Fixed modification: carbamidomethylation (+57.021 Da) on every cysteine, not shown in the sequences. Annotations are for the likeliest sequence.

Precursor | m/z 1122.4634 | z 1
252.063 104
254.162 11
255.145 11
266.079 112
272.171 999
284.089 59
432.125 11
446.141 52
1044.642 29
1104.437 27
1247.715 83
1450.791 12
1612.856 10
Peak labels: 254.16 is y2-H2O+; 272.17 is y2+; 1104.44 is p-H2O+
Call: SGGCPYNDPR
Confidence: 60%
Measured neutral mass: 1121.456 Da

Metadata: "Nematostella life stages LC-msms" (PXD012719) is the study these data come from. Species: Nematostella vectensis. The peptides result from digestion with trypsin. Spectra were acquired on Q Exactive. Charge deconvolution was applied to those fragments whose charge was readable.